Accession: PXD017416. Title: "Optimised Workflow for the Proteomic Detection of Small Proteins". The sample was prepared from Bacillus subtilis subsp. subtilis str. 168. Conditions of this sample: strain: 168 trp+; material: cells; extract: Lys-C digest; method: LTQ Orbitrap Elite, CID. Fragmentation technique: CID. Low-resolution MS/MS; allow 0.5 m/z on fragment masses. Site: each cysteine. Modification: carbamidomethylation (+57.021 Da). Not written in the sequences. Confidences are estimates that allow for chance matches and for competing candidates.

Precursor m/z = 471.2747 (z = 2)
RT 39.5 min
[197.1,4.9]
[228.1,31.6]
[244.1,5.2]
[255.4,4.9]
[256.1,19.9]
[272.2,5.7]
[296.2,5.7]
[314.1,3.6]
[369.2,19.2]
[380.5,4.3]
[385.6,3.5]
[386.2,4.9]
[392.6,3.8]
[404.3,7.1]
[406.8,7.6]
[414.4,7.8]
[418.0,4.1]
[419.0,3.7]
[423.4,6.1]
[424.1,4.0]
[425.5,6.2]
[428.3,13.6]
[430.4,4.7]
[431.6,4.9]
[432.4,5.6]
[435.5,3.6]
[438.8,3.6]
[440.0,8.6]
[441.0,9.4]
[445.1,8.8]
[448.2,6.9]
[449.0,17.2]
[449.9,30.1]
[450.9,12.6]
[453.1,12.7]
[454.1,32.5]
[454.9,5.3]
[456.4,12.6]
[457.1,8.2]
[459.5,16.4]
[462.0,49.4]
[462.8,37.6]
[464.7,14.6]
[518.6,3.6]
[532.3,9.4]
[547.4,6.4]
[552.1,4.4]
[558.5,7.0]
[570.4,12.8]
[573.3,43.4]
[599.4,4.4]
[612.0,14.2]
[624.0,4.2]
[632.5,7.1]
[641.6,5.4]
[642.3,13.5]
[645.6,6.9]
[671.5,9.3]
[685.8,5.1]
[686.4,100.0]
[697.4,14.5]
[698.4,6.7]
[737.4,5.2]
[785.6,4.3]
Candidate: IAAEAK(+43.01)APK
Confidence: likely
Next best: (+43.01)-IAAEAKAPK, long shot
The doubt is over which residue is modified.
Identified fragments (top candidate): 228.1 (a3+), 244.1 (y2+), 256.1 (b3+), 428.3 (a5+), 456.4 (b5+), 462.0 (precursor-H2O++), 686.4 (y6+)